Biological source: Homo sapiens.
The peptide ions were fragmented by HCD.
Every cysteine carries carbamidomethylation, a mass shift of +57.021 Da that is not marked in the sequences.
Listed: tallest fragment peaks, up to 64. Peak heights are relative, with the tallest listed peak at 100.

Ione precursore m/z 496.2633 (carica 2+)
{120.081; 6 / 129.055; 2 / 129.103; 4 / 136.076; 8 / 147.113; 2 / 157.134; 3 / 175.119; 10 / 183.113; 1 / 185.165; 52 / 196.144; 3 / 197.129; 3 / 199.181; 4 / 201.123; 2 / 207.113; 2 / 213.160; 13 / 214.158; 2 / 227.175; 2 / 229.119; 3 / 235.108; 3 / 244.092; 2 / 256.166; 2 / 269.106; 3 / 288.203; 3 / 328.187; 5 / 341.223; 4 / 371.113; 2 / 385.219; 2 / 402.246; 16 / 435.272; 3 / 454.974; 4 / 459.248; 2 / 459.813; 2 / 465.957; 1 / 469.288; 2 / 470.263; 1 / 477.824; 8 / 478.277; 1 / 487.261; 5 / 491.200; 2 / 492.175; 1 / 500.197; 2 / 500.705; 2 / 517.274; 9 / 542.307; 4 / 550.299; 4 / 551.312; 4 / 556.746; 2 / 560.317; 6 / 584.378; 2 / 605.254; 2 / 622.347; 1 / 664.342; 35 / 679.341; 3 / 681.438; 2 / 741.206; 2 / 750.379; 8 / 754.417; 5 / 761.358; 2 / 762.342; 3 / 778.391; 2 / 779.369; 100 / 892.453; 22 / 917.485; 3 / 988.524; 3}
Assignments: 120.081 -> immonium F, 175.119 -> y1, 185.165 -> a2, 201.123 -> internal LD-CO, 213.160 -> b2, 229.119 -> internal LD, 288.203 -> y2, 328.187 -> b3, 385.219 -> y3-NH3, 402.246 -> y3, 487.261 -> precursor-H2O^2+, 492.175 -> internal DFN[Deamidated]N, 517.274 -> y4, 664.342 -> y5, 761.358 -> y6-H2O, 762.342 -> y6-NH3, 779.369 -> y6, 892.453 -> y7
Peptide call: VLDFN[Deamidated]NIR
Assignment confidence: almost certain, 99%
Modifications: deamidation on N5 | Explained intensity: 68% | Cleavages seen: 7 of 7 | Protein: Dickkopf-related protein 4 (DKK4, Q9UBT3) | Protein positions: 20-27 | Order taken from the database: none